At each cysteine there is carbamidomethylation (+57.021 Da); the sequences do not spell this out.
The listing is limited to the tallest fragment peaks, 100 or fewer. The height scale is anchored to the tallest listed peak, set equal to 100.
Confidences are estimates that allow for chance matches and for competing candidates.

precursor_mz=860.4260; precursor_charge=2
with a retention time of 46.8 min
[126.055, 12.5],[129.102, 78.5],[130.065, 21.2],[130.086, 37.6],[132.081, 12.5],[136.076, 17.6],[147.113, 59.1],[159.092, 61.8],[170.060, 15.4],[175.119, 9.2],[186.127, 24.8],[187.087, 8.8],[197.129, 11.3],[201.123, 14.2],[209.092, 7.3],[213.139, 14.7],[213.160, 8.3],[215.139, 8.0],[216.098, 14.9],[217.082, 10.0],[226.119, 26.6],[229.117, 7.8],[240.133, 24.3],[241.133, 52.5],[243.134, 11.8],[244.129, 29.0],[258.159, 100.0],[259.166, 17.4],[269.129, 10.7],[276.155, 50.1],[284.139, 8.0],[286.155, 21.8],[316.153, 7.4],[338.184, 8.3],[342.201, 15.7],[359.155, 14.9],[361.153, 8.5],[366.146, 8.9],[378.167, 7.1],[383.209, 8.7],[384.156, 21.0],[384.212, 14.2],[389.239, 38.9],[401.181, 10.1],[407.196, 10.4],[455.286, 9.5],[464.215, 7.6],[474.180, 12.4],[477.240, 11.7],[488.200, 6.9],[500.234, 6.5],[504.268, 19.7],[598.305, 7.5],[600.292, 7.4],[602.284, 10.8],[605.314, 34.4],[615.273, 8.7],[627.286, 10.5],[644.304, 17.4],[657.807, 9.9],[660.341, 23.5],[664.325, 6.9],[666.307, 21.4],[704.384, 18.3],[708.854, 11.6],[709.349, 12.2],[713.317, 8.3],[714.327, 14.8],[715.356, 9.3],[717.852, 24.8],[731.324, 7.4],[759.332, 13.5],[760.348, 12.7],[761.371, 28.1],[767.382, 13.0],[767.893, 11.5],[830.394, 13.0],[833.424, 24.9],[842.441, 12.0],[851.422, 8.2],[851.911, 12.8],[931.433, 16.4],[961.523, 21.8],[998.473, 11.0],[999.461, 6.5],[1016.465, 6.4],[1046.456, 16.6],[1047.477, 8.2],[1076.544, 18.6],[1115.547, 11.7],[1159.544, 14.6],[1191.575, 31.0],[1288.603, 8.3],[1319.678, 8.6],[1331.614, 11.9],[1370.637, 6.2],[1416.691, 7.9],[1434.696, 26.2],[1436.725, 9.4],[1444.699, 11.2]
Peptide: WVDKDDKEVTDIEK [very high]
PTMs: none | Molecular formula: C75H118N18O28 | Monoisotopic mass: 1718.8363 Da | Precursor mass error: +0.7 ppm | Share of listed intensity explained: 57% | Cleavages seen: 13 of 13 | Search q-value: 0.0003 | Stretches of unproven order: none
Annotated peaks: 147.113 y1 | 276.155 y2 | 389.239 y3 | 504.268 y4 | 605.314 y5 | 704.384 y6 | 833.424 y7 | 961.523 y8 | 1076.544 y9 | 1191.575 y10 | 1319.678 y11 | 660.341 y11^2 | 1434.696 y12 | 717.852 y12^2 | 767.382 y13^2 | 286.155 b2 | 401.181 b3 | 644.304 b5 | 759.332 b6 | 1016.465 b8 | 1115.547 b9 | 1331.614 b11 | 666.307 b11^2 | 1444.699 b12 | 129.102 y1-H2O | 130.086 y1-NH3 | 1416.691 y12-H2O | 708.854 y12-H2O^2 | 258.159 a2 | 851.422 precursor-H2O^2 | 851.911 precursor-NH3^2 | 201.123 int. VT | 215.139 int. IE-CO | 217.082 int. TD | 229.117 int. EV | 243.134 int. IE | 244.129 int. DK | 316.153 int. VTD | 359.155 int. DKD | 474.180 int. DKDD | 488.200 int. DDKE | 159.092 W immonium

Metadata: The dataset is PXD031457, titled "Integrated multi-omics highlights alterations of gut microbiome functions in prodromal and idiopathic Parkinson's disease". Conditions of this sample: organism: human gut metagenome; material: feces. Proteins were cut into peptides with trypsin. The measurements were made on Q Exactive HF.